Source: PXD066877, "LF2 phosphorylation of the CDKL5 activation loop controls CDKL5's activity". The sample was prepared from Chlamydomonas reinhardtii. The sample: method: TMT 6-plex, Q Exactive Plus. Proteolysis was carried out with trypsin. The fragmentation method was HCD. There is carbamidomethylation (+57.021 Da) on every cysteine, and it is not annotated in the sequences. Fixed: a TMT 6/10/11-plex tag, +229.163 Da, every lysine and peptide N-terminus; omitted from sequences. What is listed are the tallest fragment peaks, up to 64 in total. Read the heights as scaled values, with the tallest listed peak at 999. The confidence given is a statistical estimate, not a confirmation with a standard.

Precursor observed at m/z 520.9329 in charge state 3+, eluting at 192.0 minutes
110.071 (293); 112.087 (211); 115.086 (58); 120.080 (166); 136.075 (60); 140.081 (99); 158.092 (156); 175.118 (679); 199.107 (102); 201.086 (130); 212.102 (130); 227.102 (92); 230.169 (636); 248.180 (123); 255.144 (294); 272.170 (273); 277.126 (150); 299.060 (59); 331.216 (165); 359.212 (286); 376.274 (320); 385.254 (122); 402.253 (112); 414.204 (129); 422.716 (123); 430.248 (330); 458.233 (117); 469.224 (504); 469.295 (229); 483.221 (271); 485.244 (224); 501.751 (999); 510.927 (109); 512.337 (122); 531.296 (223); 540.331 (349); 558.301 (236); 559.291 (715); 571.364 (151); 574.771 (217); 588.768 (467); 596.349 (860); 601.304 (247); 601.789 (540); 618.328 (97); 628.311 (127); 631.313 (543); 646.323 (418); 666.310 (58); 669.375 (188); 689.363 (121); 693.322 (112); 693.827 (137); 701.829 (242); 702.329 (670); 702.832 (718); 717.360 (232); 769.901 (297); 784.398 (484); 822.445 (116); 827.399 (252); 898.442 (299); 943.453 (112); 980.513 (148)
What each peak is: {"y1": 175.12, "y2": 272.17, "y3": 385.25, "y5": 596.35, "y7^2": 422.72, "y8^2": 458.23, "y9^2": 501.75, "y11^2": 601.79, "b1": 359.21, "b2": 430.25, "b3": 559.29, "b4": 646.32, "b5": 717.36, "y1-NH3": 158.09, "y2-NH3": 255.14, "y7-NH3": 827.40, "y7-NH3^2": 414.20, "y8-NH3": 898.44, "b4-H2O": 628.31, "a1": 331.22, "a2": 402.25, "a3": 531.30, "a4": 618.33, "a5": 689.36, "int AE": 201.09, "int PN": 212.10, "imm. R-NH3": 112.09, "whole tag": 230.17}
Top hit: EAESAPEPNLPR + a sodium ion in place of a proton (+21.982 Da) (site open)
Probability correct: 0.90
Protein: Uncharacterized protein (CHLRE_12g511750v5, A8IKV8)
Protein positions: 156-167
Taxon: Chlamydomonas reinhardtii
Neutral mass: 1559.777 Da